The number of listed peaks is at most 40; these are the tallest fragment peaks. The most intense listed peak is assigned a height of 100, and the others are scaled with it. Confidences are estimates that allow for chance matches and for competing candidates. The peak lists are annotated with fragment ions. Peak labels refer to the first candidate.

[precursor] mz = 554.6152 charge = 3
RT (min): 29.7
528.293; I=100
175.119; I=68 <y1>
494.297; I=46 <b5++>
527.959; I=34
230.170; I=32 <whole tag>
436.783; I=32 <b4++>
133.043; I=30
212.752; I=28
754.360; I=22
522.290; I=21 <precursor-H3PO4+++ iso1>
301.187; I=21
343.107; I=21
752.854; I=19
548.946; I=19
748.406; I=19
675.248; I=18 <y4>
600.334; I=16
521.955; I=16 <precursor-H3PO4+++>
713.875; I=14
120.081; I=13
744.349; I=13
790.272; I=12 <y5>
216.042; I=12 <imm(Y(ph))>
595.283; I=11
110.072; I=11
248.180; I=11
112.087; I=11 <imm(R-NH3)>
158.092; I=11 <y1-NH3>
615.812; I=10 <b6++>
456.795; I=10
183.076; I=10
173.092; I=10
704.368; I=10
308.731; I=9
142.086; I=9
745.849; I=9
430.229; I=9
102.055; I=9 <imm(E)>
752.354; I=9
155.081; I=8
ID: [+229.1629]-GK[+229.1629]LDDY[+79.9663]QER
Match confidence: confident
Next best: none
Modifications: a TMT 6/10/11-plex tag on the N-terminus, a TMT 6/10/11-plex tag on K2 and phosphorylation on Y6; Elemental formula: C63[13C]8H115N16[15N]2O25P; Theoretical neutral mass: 1660.8227 Da; Cleavages seen: 4 of 8; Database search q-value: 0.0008; Source protein: Caprin-1 (CAPRIN1, Q14444); Location: 73-81; Species: Homo sapiens; Measured neutral mass: 1660.824 Da

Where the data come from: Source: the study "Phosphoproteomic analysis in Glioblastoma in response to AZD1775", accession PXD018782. The sample material stems from Homo sapiens. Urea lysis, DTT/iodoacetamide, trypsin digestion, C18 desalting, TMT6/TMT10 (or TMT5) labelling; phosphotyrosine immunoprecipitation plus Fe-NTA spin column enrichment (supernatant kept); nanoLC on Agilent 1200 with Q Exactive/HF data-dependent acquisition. Conditions of this sample: strain: patient-derived xenograft line GBM84; material: glioblastoma xenograft tumour tissue; health: glioblastoma; method: TMT10plex labelling. The digestion used trypsin. Acquired with HCD fragmentation.